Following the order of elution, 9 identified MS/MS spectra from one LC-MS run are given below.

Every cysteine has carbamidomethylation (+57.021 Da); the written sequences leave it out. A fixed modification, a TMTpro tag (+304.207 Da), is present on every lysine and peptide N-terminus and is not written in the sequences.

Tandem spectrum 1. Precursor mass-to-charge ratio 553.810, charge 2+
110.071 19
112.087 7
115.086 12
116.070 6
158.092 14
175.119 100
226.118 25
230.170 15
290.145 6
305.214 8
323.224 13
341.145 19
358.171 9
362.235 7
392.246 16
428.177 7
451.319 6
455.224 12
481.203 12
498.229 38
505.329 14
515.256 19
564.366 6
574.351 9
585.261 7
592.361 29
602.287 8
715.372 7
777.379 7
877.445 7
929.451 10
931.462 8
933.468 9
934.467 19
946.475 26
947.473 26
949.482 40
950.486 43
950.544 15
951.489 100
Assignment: SLSPQDR
Estimated confidence: very strong
Runners-up: none found
Backbone bonds with an ion: 5 of 6
Organism: Mus musculus
Stretches of unproven order: P4-Q5
Peak assignments: 112.087 is imm(R-NH3); 158.092 is y1-NH3+; 175.119 is y1+; 290.145 is y2+; 305.214 is intact tag; 341.145 is PQD internal; 392.246 is b1+; 428.177 is SPQD internal; 498.229 is y4-NH3+; 505.329 is b2+; 515.256 is y4+; 564.366 is a3+; 574.351 is b3-H2O+; 585.261 is y5-NH3+; 592.361 is b3+; 602.287 is y5+; 715.372 is y6+

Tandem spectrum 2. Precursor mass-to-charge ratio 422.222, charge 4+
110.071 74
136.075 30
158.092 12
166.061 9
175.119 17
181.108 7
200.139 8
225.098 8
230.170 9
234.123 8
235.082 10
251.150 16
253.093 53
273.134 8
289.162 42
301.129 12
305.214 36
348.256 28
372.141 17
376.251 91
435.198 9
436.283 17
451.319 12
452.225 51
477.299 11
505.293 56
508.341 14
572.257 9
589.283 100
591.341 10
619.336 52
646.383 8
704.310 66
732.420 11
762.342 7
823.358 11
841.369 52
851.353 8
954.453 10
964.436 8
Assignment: AENLLHDHYGGR
Estimated confidence: very strong
Runners-up: none found
Backbone bonds with an ion: 10 of 11
Organism: Mus musculus
Stretches of unproven order: none
Peak assignments: 110.071 is imm(H); 136.075 is imm(Y); 158.092 is y1-NH3+; 175.119 is y1+; 225.098 is HD-CO internal; 251.150 is LH internal; 253.093 is HD internal; 273.134 is HY-CO internal; 289.162 is y3+; 301.129 is HY internal; 305.214 is intact tag; 348.256 is a1+; 376.251 is b1+; 435.198 is y4-NH3+; 452.225 is y4+; 477.299 is a2+; 505.293 is b2+; 572.257 is y5-NH3+; 589.283 is y5+; 591.341 is a3+; 619.336 is b3+; 704.310 is y6+; 732.420 is b4+; 823.358 is y7-H2O+; 841.369 is y7+; 954.453 is y8+

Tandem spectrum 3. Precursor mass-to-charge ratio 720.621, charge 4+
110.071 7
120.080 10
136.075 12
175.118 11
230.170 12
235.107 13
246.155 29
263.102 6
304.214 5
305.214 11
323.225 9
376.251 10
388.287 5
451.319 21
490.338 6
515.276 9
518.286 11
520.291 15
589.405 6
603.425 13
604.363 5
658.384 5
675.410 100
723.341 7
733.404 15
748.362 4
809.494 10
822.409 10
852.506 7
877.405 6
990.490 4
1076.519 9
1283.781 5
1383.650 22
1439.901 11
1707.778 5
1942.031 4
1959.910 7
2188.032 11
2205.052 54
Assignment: RVDPPFRPSLQSEEDVSQFDAR
Estimated confidence: strong
Runners-up: none found
Backbone bonds with an ion: 6 of 21
Organism: Mus musculus
Stretches of unproven order: R1-D3, P4-R7, P8-D15, S17-D20
Peak assignments: 120.080 is imm(F); 175.118 is y1+; 235.107 is FD-CO internal; 246.155 is y2+; 263.102 is FD internal; 305.214 is intact tag; 658.384 is b3-NH3+; 675.410 is b3+; 723.341 is y6+; 822.409 is y7+; 1707.778 is y15+; 2188.032 is y19-NH3+; 2205.052 is y19+

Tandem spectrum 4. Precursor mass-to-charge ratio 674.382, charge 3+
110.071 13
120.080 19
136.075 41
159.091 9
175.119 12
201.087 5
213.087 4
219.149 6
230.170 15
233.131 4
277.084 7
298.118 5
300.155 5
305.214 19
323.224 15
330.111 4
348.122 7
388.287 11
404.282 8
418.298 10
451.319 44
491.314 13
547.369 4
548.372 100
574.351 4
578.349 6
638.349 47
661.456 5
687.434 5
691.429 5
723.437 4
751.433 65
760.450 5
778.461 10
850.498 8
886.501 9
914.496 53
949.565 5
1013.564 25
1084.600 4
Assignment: SVM(+15.99)LYVAEM(+15.99)IPK
Estimated confidence: very strong
Runners-up: none found
Backbone bonds with an ion: 9 of 11
Stretches of unproven order: S1-V2, E8-M9
Peak assignments: 136.075 is imm(Y); 201.087 is AE internal; 277.084 is EM(+15.99) internal; 300.155 is VAE internal; 305.214 is intact tag; 330.111 is AEM(+15.99)-H2O internal; 348.122 is AEM(+15.99) internal; 451.319 is y1+; 491.314 is b2+; 548.372 is y2+; 574.351 is b3-CH4SO+; 638.349 is b3+; 661.456 is y3+; 687.434 is b4-CH4SO+; 723.437 is a4+; 751.433 is b4+; 850.498 is b5-CH4SO+; 886.501 is a5+; 914.496 is b5+; 949.565 is b6-CH4SO+; 1013.564 is b6+; 1084.600 is b7+

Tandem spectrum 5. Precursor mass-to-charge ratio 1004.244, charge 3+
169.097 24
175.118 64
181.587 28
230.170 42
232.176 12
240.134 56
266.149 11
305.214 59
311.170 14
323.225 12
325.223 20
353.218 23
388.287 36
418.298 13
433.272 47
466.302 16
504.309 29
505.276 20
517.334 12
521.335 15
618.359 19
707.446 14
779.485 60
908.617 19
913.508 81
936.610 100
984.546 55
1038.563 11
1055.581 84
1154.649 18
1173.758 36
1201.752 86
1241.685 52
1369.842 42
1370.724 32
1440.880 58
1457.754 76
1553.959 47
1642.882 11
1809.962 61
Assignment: QAKPPAPAAISESVAAPAALLSADR
Estimated confidence: very strong
Runners-up: none found
Backbone bonds with an ion: 15 of 24
Organism: Mus musculus
Stretches of unproven order: P5-A6, P7-A8, P17-D24
Peak assignments: 169.097 is PA internal; 175.118 is y1+; 240.134 is APA internal; 266.149 is PPA internal; 305.214 is intact tag; 311.170 is APAA internal; 353.218 is PAAI internal; 433.272 is b1+; 466.302 is PAALL internal; 504.309 is b2+; 505.276 is PPAPAA internal; 517.334 is b4++; 908.617 is a3+; 913.508 is y9+; 936.610 is b3+; 984.546 is y10+; 1038.563 is y11-NH3+; 1055.581 is y11+; 1154.649 is y12+; 1173.758 is a6+; 1201.752 is b6+; 1241.685 is y13+; 1369.842 is b8+; 1370.724 is y14+; 1440.880 is b9+; 1457.754 is y15+; 1553.959 is b10+; 1809.962 is y19+

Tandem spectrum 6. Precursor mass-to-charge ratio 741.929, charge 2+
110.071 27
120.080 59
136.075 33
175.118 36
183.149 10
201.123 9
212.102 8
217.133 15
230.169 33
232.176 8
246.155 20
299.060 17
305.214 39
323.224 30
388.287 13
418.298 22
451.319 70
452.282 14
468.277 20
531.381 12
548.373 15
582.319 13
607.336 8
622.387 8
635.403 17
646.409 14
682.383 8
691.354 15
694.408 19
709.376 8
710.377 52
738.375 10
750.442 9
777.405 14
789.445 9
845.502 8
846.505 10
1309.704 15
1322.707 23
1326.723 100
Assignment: FLEITISEAR
Estimated confidence: strong
Runners-up: none found
Backbone bonds with an ion: 4 of 9
Organism: Mus musculus
Stretches of unproven order: L2-E3, I4-E8
Peak assignments: 120.080 is imm(F); 175.118 is y1+; 246.155 is y2+; 305.214 is intact tag; 452.282 is b1+; 694.408 is b3+; 789.445 is y7+

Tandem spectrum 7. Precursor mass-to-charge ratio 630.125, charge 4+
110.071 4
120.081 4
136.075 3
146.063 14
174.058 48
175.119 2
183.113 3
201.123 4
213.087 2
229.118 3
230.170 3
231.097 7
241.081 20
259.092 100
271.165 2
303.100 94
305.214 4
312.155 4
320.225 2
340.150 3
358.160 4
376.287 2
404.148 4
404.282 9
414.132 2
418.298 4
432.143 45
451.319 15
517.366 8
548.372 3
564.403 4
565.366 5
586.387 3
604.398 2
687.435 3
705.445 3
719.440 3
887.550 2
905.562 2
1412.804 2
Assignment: VISTLSVGVDHLALDEIK
Estimated confidence: strong
Runners-up: none found
Backbone bonds with an ion: 8 of 17
Organism: Mus musculus
Stretches of unproven order: L5-S6, V7-H11, L12-E16
Peak assignments: 110.071 is imm(H); 305.214 is intact tag; 376.287 is a1+; 404.282 is b1+; 451.319 is y1+; 517.366 is b2+; 564.403 is y2+; 586.387 is b3-H2O+; 604.398 is b3+; 687.435 is b4-H2O+; 705.445 is b4+; 887.550 is b6-H2O+; 905.562 is b6+; 1412.804 is b11+

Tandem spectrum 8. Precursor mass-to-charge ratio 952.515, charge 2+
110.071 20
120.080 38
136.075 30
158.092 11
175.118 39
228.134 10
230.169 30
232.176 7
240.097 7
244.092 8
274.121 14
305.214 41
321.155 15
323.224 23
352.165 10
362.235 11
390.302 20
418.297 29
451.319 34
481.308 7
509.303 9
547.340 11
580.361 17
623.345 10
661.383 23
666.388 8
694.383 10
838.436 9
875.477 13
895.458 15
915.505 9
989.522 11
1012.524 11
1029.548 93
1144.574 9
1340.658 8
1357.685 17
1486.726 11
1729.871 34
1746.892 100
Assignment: IENVDNLGFFIYR
Estimated confidence: very strong
Runners-up: none found
Backbone bonds with an ion: 7 of 12
Organism: Mus musculus
Stretches of unproven order: L7-Y12
Peak assignments: 120.080 is imm(F); 136.075 is imm(Y); 158.092 is y1-NH3+; 175.118 is y1+; 228.134 is NL internal; 244.092 is EN internal; 305.214 is intact tag; 321.155 is y2-NH3+; 352.165 is GFF internal; 390.302 is a1+; 418.297 is b1+; 547.340 is b2+; 661.383 is b3+; 875.477 is b5+; 915.505 is y7+; 989.522 is b6+; 1012.524 is y8-NH3+; 1029.548 is y8+; 1144.574 is y9+; 1340.658 is y11-NH3+; 1357.685 is y11+; 1486.726 is y12+

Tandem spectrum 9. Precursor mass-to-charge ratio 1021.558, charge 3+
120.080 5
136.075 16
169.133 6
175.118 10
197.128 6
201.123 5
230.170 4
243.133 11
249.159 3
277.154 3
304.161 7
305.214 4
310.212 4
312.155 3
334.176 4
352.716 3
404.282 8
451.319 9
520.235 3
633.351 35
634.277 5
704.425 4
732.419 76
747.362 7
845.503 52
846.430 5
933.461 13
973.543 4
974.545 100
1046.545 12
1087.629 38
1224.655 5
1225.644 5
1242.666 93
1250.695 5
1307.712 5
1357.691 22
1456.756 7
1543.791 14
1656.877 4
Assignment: VNDVLELYGVLSVDPVLSVLNSEER
Estimated confidence: very strong
Runners-up: none found
Backbone bonds with an ion: 21 of 24
Organism: Mus musculus
Stretches of unproven order: N2-D3, P15-V16, S22-E23
Peak assignments: 136.075 is imm(Y); 169.133 is PV-CO internal; 175.118 is y1+; 197.128 is PV internal; 201.123 is LS internal; 243.133 is LE internal; 249.159 is LY-CO internal; 277.154 is LY internal; 304.161 is y2+; 305.214 is intact tag; 310.212 is PVL internal; 312.155 is VDP internal; 334.176 is LYG internal; 404.282 is b1+; 520.235 is y4+; 633.351 is b3+; 634.277 is y5+; 704.425 is a4+; 732.419 is b4+; 747.362 is y6+; 845.503 is b5+; 846.430 is y7+; 933.461 is y8+; 974.545 is b6+; 1046.545 is y9+; 1087.629 is b7+; 1224.655 is y11-H2O+; 1225.644 is y11-NH3+; 1242.666 is y11+; 1250.695 is b8+; 1307.712 is b9+; 1357.691 is y12+; 1456.756 is y13+; 1543.791 is y14+; 1656.877 is y15+

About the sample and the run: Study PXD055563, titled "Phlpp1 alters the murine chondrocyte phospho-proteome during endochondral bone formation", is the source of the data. The specimen is from Mus musculus. Conditions of this sample: material: chondrocytes; extract: total protein (unenriched); fraction: 10. Proteolysis was carried out with trypsin. Instrument used: Orbitrap Fusion Lumos.